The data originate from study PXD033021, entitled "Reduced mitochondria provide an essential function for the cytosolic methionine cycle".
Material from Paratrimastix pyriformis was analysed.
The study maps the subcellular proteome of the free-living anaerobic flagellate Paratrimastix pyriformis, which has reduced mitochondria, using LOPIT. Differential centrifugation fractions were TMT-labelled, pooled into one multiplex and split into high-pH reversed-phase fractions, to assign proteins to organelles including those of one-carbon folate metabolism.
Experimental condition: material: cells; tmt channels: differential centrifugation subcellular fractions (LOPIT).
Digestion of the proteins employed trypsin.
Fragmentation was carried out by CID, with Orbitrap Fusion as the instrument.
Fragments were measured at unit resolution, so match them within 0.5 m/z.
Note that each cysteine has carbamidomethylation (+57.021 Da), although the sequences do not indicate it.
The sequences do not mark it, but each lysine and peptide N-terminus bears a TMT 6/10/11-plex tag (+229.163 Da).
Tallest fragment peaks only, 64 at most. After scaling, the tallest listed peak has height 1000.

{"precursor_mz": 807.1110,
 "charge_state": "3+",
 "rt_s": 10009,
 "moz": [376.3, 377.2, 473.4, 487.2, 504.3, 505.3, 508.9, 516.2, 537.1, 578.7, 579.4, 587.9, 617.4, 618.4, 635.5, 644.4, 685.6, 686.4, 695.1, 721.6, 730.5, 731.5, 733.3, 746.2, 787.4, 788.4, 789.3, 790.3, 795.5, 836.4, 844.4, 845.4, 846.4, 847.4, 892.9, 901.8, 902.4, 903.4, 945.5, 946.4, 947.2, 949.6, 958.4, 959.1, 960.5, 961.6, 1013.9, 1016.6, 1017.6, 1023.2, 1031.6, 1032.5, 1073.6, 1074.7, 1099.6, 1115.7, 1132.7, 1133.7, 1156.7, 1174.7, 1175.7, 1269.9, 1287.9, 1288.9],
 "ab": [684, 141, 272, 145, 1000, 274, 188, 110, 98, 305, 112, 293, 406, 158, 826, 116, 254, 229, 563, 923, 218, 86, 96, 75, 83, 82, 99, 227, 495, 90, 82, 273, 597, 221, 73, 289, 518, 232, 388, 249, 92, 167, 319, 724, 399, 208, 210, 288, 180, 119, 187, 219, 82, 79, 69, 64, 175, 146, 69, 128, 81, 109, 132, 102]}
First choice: DMADAIVAGTLTADDLLQK
Estimated confidence: 0.99
Alternative assignments: -
Mods: only the fixed ones | Chemical formula: C99[13C]8H181N23[15N]2O35S | Error: +1.2 ppm | Explained intensity: 68% | Cleavages seen: 13 of 18 | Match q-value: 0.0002 | Protein's organism: Paratrimastix pyriformis | Observed mass: 2418.311 Da | Residues whose order the peaks leave open: D1-A5
Ions assigned:
376.3 y1
504.3 y2
617.4 y3
730.5 y4
960.5 y6
1031.6 y7
1132.7 y8
787.4 y13^2+
733.3 b5
846.4 b6
945.5 b7
1016.6 b8
1073.6 b9
587.9 b10^2+
644.4 b11^2+
695.1 b12^2+
902.4 b16^2+
958.4 b17^2+
1115.7 y8-NH3
1156.7 b10-H2O
578.7 b10-H2O^2+
635.5 b11-H2O^2+
721.6 b13-H2O^2+
836.4 b15-H2O^2+
892.9 b16-H2O^2+
949.6 b17-H2O^2+
845.4 y5 or b15^2+
377.2 y1 M+1
505.3 y2 M+1
618.4 y3 M+1
731.5 y4 M+1
847.4 b6 M+1
946.4 b7 M+1
961.6 y6 M+1
1017.6 b8 M+1
1133.7 y8 M+1